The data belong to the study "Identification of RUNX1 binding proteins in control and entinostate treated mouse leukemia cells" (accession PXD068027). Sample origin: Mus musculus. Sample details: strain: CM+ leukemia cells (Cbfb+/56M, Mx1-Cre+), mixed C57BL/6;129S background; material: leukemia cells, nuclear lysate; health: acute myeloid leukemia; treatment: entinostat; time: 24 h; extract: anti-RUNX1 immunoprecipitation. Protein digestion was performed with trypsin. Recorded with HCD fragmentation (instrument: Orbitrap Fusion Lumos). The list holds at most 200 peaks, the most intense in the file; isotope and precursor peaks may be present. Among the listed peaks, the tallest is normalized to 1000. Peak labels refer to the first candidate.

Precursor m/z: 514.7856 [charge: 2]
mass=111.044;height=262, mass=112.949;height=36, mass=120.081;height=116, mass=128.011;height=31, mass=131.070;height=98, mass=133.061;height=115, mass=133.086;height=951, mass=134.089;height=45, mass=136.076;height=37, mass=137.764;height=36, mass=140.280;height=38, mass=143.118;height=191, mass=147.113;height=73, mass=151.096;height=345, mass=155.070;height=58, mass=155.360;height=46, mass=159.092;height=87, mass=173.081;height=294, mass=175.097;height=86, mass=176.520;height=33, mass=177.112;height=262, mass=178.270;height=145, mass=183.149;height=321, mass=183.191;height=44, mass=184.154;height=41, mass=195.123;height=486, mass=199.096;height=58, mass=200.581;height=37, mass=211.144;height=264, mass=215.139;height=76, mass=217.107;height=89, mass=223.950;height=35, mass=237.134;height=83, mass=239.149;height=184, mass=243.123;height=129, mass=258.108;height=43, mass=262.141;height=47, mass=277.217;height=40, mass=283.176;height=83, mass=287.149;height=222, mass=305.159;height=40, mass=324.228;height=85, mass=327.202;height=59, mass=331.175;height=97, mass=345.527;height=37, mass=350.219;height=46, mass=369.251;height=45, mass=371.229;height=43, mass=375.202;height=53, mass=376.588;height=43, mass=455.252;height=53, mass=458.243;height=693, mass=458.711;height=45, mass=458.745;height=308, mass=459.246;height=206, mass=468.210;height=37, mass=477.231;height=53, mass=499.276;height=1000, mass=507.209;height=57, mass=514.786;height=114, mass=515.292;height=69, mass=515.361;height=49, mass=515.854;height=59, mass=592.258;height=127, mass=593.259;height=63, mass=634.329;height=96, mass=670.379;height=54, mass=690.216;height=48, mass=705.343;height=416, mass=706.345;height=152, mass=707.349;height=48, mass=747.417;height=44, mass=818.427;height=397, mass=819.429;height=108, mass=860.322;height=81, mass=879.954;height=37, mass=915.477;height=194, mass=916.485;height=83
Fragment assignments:
y1	147.113
a2	183.149
a2 isotope	184.154
b2	211.144
y2	262.141
b3	324.228
y8^2	458.243
y8^2 isotope	458.745
y8^2 2nd isotope	459.246
y4	477.231
parent^2	514.786
parent^2 isotope	515.292
y5	592.258
y5 isotope	593.259
y6	705.343
y6 isotope	706.345
y6 2nd isotope	707.349
y7	818.427
y7 isotope	819.429
y8	915.477
y8 isotope	916.485
Assignment: LPLLDTNDK
Est. probability: 99%
Modifications: none; Chemical formula: C45H77N11O16; Calculated mass: 1027.5550 Da; Explained intensity: 35%; Bond coverage: 7 of 8; Protein match: Maestro heat-like repeat-containing protein family member 1 (Mroh1, E0CZ22)